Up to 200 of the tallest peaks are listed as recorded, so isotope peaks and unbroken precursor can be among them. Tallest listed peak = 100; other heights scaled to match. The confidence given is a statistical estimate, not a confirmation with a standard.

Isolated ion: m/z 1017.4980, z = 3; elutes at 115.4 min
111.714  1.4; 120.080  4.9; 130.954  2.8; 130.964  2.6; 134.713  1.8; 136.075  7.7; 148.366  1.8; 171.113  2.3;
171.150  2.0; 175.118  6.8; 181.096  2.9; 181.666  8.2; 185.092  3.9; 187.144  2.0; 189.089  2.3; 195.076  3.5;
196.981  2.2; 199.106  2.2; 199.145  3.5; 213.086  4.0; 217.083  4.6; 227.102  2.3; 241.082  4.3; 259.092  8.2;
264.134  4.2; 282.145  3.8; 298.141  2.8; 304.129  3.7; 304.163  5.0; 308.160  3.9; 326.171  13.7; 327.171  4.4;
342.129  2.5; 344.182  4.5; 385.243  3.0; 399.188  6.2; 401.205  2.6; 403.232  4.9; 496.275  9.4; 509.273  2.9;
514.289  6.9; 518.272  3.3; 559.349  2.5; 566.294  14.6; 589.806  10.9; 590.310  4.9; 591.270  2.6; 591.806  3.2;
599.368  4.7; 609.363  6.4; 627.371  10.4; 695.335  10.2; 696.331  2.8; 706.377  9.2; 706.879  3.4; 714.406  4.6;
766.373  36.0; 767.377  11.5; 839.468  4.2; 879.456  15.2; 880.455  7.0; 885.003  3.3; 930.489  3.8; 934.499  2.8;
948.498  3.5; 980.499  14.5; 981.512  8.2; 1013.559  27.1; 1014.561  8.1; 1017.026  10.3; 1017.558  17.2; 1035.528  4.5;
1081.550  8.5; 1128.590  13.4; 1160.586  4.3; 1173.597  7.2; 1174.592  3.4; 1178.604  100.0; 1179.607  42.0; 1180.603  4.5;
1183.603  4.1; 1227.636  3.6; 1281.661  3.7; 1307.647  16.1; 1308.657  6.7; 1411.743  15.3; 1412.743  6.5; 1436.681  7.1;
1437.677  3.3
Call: ETLLGISSFVSTYSEEEPTTLAEYVER (prob. 0.99)
Mods: none; Molecular formula: C135H208N30O50; Share of listed intensity explained: 65%; Bond coverage: 17 of 26; Protein: Chaperone protein HtpG (htpG, P9WMJ7); Taxon: Mycobacterium tuberculosis; Order not fixed by the main ion series: E1-L3, L4-G5, S8-F9, V10-E15
Labelled peaks: 175.12 is y1, 304.16 is y2, 403.23 is y3, 566.29 is y4, 695.34 is y5, 766.37 is y6, 879.46 is y7, 980.50 is y8, 1081.55 is y9, 1178.60 is y10, 589.81 is y10 2+, 1307.65 is y11, 1436.68 is y12, 344.18 is b3, 514.29 is b5, 627.37 is b6, 714.41 is b7, 948.50 is b9, 1160.59 is y10-H2O, 213.09 is b2-H2O, 326.17 is b3-H2O, 496.28 is b5-H2O, 609.36 is b6-H2O, 930.49 is b9-H2O, 171.11 is internal LG, 181.10 is internal PT-H2O, 189.09 is internal ST, 199.11 is internal PT, 217.08 is internal SE, 227.10 is internal EP, 241.08 is internal EE-H2O, 259.09 is internal EE, 385.24 is internal TLLG, 120.08 is imm F, 136.08 is imm Y, 327.17 is b3-H2O 13C, 590.31 is y10 2+ 13C, 767.38 is y6 13C, 880.46 is y7 13C, 1179.61 is y10 13C, 1180.60 is y10 13C2, 1308.66 is y11 13C, 1437.68 is y12 13C

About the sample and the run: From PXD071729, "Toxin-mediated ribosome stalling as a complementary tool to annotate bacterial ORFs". Material from Mycobacterium tuberculosis H37Rv was analysed. Digestion protease: trypsin. Mass spectrometer: Orbitrap Eclipse.